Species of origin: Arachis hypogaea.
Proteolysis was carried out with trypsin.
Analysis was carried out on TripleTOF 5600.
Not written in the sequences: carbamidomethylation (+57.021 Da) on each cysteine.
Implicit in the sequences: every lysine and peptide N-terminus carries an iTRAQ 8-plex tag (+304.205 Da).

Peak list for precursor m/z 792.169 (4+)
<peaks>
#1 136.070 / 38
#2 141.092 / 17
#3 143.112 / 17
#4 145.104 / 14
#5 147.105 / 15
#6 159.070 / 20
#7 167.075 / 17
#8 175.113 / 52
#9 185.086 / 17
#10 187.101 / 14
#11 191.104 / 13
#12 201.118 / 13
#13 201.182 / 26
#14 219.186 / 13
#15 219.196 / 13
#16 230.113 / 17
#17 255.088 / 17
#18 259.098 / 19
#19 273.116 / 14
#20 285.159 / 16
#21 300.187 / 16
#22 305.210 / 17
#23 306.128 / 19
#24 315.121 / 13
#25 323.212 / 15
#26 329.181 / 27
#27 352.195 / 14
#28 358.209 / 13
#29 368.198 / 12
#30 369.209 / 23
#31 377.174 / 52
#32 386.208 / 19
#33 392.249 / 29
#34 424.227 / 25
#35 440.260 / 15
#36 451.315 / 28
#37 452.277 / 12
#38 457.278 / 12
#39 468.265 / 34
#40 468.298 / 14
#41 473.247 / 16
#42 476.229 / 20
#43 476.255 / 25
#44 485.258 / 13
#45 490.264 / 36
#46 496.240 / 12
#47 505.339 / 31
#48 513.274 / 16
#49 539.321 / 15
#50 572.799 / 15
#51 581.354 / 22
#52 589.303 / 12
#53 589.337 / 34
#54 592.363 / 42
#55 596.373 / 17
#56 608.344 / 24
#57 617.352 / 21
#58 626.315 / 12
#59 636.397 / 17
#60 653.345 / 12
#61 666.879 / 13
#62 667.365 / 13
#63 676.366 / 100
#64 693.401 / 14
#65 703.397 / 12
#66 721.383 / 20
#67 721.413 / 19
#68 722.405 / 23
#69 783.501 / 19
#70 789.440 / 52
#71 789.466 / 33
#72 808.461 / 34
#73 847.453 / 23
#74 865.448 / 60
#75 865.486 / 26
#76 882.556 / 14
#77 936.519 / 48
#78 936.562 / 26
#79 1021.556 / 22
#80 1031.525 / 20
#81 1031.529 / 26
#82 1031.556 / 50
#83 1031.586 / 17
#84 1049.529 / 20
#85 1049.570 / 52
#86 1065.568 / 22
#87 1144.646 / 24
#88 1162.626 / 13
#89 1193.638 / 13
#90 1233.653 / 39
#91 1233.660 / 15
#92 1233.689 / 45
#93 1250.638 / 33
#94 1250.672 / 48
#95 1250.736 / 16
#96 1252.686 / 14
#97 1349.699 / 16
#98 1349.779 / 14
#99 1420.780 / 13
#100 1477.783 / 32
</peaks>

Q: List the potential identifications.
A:
- SLSESGPSIAVVGVTGAVGQEFLSVLSDR	99%

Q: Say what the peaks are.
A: 377.174 = y3; 490.264 = y4; 589.337 = y5; 676.366 = y6; 789.440 = y7; 936.519 = y8; 1065.568 = y9; 1193.638 = y10; 1250.638 = y11; 1349.699 = y12; 1477.783 = y14; 392.249 = b1; 505.339 = b2; 592.363 = b3; 721.413 = b4; 865.448 = b6; 1049.529 = b8; 1162.626 = b9; 1233.660 = b10; 273.116 = y2-17; 703.397 = b4-18; 847.453 = b6-18; 1031.529 = b8-18; 1021.556 = a8; 230.113 = int(TGA); 285.159 = int(VGQ); 329.181 = int(VTGA)

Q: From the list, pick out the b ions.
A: b1, b2, b3, b4, b6, b8, b9 and b10.

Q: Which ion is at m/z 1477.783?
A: The identity of the m/z 1477.783 peak is y14: the last 14 residues (GAVGQEFLSVLSDR), charge 1+.

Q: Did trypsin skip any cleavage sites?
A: No, none.

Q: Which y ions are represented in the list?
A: y3, y4, y5, y6, y7, y8, y9, y10, y11, y12 and y14.